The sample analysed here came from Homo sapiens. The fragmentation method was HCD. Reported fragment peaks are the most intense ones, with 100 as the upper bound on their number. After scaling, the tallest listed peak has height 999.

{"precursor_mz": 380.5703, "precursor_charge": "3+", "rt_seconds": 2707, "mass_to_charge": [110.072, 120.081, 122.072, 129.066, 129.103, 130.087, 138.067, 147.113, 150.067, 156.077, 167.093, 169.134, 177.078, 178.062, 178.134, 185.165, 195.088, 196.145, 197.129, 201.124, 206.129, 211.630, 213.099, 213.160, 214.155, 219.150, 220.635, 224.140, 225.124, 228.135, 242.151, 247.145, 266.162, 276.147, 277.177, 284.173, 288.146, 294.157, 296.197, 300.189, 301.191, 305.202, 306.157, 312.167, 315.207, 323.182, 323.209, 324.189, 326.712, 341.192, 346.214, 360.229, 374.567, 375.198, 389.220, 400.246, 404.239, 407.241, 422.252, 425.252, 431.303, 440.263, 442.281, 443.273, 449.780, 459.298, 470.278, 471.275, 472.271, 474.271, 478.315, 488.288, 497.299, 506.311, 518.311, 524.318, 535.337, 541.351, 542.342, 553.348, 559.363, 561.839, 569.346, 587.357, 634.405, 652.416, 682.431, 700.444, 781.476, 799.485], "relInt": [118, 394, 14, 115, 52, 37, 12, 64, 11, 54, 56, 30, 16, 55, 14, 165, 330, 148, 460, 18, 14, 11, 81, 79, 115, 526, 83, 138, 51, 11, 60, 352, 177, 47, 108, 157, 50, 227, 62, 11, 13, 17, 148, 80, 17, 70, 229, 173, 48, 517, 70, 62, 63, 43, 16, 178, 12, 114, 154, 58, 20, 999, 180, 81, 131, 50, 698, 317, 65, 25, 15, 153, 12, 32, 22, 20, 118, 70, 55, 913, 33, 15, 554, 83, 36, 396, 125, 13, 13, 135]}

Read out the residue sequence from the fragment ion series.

Precursor (3+) at m/z 380.5703: neutral mass 1138.689 Da.

y fragments, read from the C-terminus, starting with one water and one proton (19.018):
y1 147.113: +128.095 = K
y2 284.173: +137.060 = H
y3 341.192: +57.019 = G
y4 440.263: +99.071 = V
y5 553.348: +113.085 = L/I
y6 652.416: +99.068 = V
y7 799.485: +147.069 = F
MH+ - last y ion: 340.21 = an open gap

Reading the b ions from the N-terminus, with a proton (1.007) as the start:
b2 242.151: +241.144 = a gap that fits L/I + Q (order open)
b4 488.288: +246.137 = a gap that fits F + V (order open)
b5 587.357: +99.069 = V
b6 700.444: +113.087 = L/I

b 242.151 plus y 799.485 differs from the neutral mass plus two protons by 99.07 = V

These steps get as far as {241.144}VFVLVGHK, leaving the gaps open. L is written for L/I.

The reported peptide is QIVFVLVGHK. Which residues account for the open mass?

- QI: calculated 241.143, observed 241.144
The whole peptide comes to 1138.686 Da, against 1138.689 measured.

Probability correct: 99%
Peak labels: H immonium (110.072), F immonium (120.081), y1-H2O (129.103), y1-NH3 (130.087), y1 (147.113), GH-CO internal (167.093), IV-CO internal (185.165), GH internal (195.088), IV internal (213.160), a2 (214.155), VF-CO internal (219.150), y4 2+ (220.635), b2-H2O (224.140), b2-NH3 (225.124), b2 (242.151), VF internal (247.145), y2-H2O (266.162), y5 2+ (277.177), y2 (284.173), VGH internal (294.157), y8 3+ (300.189), y3-H2O (323.182), b3-H2O (323.209), b3-NH3 (324.189), y6 2+ (326.712), y3 (341.192), VFV internal (346.214), IVF internal (360.229), parent-H2O 3+ (374.567), y7 2+ (400.246), LVGH internal (407.241), y4-H2O (422.252), y4 (440.263), y8 2+ (449.780), IVFV internal (459.298), b4-H2O (470.278), b4 (488.288), b9 2+ (497.299), y5 (553.348), a5 (559.363), b5-H2O (569.346), b5 (587.357), y6 (652.416), b6-H2O (682.431), b6 (700.444), y7 (799.485)